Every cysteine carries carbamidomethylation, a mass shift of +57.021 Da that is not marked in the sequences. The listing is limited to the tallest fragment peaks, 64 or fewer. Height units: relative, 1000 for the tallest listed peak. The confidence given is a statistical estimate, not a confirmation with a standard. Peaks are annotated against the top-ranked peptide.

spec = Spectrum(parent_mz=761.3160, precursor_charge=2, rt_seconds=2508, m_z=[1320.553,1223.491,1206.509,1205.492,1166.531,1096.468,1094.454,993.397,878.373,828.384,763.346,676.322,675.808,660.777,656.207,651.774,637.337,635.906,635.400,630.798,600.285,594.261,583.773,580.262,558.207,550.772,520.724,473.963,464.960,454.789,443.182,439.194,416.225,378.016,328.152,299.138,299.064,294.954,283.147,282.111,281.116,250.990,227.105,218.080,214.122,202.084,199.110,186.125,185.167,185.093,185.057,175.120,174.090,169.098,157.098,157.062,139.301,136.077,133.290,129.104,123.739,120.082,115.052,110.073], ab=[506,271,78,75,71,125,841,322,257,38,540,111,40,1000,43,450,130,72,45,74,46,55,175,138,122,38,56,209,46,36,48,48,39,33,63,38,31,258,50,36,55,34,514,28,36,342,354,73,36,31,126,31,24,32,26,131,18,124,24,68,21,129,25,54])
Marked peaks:
281.116	y2+ +FD
600.285	y4+ +RY
763.346	y5+ +Y
878.373	y6+ +D
993.397	y7+ +D
1094.454	y8+ +T
1223.491	y9+ +E
1320.553	y10+ +P
660.777	y10++
202.084	b2+ +SN
299.138	b3+ +P
1205.492	y9-H2O+
651.774	y10-H2O++
185.057	b2-NH3+
282.111	b3-NH3+
174.090	a2+
199.110	internal PE-CO
227.105	internal PE
328.152	internal PET
443.182	internal PETD
558.207	internal PETDD
120.082	Imm-F
136.077	Imm-Y
Peptide: SNPETDDYRYFD
Match probability: 99%
Modified residues: none
Error: +7.8 ppm
Backbone bonds with an ion: 8 of 11
Neutral mass: 1520.617 Da

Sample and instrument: Sample organism: Homo sapiens. Frag. method: HCD.